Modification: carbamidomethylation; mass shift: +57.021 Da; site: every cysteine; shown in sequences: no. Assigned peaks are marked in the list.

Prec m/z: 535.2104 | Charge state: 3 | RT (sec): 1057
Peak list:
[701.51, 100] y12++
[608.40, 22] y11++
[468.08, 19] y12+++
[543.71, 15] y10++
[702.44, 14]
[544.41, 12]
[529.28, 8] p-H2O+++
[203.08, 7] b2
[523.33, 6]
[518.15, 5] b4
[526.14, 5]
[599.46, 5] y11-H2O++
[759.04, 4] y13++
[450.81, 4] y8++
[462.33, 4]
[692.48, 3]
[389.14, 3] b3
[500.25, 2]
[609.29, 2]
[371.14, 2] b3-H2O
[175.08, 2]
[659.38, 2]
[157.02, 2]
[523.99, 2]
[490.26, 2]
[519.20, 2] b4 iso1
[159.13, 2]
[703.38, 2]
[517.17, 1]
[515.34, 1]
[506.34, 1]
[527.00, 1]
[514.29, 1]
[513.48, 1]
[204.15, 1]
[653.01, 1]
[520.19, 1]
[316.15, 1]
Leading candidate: SDWEGEGEEDHEGK
Est. probability: 0.99
PTMs: none | Molecular formula: C65H90N18O30 | Theoretical neutral mass: 1602.6070 Da | Bonds covered: 5 of 13 | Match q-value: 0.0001 | Precursor neutral mass: 1602.609 Da

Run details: Acquisition details: instrument Orbitrap Fusion ETD, fragmentation CID. The fragment scans are low resolution (about ±0.5 m/z). These are synthetic peptides, not a digest.